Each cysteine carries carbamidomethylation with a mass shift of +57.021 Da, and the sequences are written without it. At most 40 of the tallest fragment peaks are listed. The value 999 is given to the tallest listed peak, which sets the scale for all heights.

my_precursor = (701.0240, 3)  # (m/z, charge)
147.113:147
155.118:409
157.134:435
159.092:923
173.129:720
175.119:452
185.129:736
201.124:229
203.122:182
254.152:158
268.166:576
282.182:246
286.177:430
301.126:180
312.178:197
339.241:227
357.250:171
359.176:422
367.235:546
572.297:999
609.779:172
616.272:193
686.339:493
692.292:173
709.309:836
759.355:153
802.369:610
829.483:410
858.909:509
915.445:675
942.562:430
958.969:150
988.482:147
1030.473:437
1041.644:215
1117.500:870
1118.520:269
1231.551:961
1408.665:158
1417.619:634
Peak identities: 175.12 y1, 312.18 y2, 572.30 y4, 686.34 y5, 915.45 y7, 1030.47 y8, 1117.50 y9, 1231.55 y10, 616.27 y10(2+), 1417.62 y11, 709.31 y11(2+), 802.37 y13(2+), 858.91 y14(2+), 958.97 y16(2+), 185.13 b2, 286.18 b3, 268.17 b3-H2O, 367.24 b4-H2O, 157.13 a2, 173.13 TV-CO internal, 201.12 TV internal, 159.09 imm W
Candidate: LATVISVWNSDTQNPYHR
Probability correct: 99%
Monoisotopic mass: 2100.0389 Da
Error: +5.4 ppm
Intensity explained: 75%
Source protein: Gem (Nuclear organelle) associated protein 4 (Gemin4, Q6P6L6)
Taxon: Mus musculus
Order not fixed by the main ion series: L1-A2, S6-V7, T12-Q13, P15-Y16

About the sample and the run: The sample is from Mus musculus. Sample details: strain: A20; tumor type: B cell lymphoma; extract: membrane-enriched fraction. The enzyme used for digestion was trypsin. MS/MS on Q Exactive, fragmentation by HCD.